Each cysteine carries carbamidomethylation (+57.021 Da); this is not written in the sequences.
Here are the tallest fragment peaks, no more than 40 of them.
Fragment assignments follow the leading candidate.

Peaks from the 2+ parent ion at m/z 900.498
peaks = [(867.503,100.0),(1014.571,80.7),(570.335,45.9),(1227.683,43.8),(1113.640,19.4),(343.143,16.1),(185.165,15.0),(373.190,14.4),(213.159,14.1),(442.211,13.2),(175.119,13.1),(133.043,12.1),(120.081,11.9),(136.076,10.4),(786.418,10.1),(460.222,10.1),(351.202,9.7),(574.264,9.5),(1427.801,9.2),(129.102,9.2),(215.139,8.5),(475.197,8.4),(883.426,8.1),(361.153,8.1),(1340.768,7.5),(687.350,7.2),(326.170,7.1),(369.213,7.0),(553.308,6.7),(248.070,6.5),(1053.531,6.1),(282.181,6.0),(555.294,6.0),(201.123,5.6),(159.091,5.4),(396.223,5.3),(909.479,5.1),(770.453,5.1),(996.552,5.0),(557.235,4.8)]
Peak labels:
175.119	y1
570.335	y5
770.453	y7
867.503	y8
1014.571	y9
1113.640	y10
1227.683	y11
1340.768	y12
1427.801	y13
213.159	b2
373.190	b3
460.222	b4
687.350	b6
786.418	b7
553.308	y5-NH3
996.552	y9-H2O
442.211	b4-H2O
555.294	b5-H2O
185.165	a2
201.123	internal SI
248.070	internal CS
343.143	internal ICS-H2O
361.153	internal ICS
396.223	internal PQAV
475.197	internal CSIN
120.081	imm(F)
133.043	imm(C(cam))
What it could be:
1. VICSINVFPSIPQAVR (confidence 99%)
Chemical formula: C81H134N22O22S
Matched intensity: 84%
Bonds covered: 10 of 15
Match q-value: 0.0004

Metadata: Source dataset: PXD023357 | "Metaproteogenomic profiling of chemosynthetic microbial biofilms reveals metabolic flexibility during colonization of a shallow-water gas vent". Proteins were digested with trypsin.